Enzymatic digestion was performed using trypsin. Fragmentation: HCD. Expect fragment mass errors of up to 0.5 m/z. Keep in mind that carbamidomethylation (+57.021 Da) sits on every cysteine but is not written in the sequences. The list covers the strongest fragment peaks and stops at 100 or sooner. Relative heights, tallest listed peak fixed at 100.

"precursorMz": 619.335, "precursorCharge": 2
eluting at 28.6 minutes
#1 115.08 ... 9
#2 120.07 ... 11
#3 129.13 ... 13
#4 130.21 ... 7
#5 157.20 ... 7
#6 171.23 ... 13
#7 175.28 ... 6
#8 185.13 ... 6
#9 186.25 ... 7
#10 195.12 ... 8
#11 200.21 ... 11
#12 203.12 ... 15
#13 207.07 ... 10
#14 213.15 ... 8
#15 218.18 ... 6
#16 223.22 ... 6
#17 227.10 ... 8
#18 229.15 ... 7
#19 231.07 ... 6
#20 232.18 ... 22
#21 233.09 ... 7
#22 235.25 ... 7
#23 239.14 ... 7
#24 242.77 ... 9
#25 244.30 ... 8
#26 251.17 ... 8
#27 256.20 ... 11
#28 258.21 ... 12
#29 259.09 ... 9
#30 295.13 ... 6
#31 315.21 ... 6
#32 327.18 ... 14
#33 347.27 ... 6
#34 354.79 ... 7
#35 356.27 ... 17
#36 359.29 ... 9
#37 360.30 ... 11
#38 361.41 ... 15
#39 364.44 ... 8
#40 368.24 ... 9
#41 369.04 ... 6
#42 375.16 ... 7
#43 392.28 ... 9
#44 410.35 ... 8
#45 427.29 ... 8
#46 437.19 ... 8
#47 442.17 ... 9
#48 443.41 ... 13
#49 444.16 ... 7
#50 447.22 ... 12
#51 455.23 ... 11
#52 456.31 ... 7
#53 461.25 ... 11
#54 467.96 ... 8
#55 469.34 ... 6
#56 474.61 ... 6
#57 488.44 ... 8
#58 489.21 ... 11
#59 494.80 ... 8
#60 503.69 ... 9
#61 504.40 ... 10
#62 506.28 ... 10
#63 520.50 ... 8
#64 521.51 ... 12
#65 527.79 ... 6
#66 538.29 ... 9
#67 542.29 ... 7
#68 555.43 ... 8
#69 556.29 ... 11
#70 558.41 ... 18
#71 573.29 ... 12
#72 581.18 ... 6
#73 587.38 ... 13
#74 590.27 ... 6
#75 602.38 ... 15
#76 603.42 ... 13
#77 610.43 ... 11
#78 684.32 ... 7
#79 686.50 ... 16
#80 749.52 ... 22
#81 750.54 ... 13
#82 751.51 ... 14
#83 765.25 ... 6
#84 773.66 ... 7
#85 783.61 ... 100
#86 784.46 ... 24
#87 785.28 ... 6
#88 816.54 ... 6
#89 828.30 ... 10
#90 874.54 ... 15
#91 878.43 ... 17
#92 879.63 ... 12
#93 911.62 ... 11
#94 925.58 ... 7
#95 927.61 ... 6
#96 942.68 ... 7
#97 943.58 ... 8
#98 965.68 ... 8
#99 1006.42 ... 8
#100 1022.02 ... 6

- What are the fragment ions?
  175.28 (y_1), 461.25 (y_4), 558.41 (y_5), 686.50 (y_7), 783.61 (y_8), 392.28 (y_8²⁺), 911.62 (y_9), 256.20 (b_3), 327.18 (b_4), 455.23 (b_5), 244.30 (y_2-H2O), 443.41 (y_4-H2O), 129.13 (a_2), 427.29 (a_5), 610.43 (prec-H2O²⁺), 784.46 (y_8+i)

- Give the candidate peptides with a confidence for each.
  VGVAQPGAPAQSR
P(correct): 99%

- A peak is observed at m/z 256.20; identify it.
  m/z 256.20 is due to b_3, that is, the first 3 residues (VGV), charge 1+.

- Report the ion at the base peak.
  Ion y_8 is the peak at m/z 783.61: the last 8 residues (PGAPAQSR), charge 1+.

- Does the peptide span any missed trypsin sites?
  The peptide contains none.

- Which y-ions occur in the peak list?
  y1, y4, y5, y7, y8 and y9.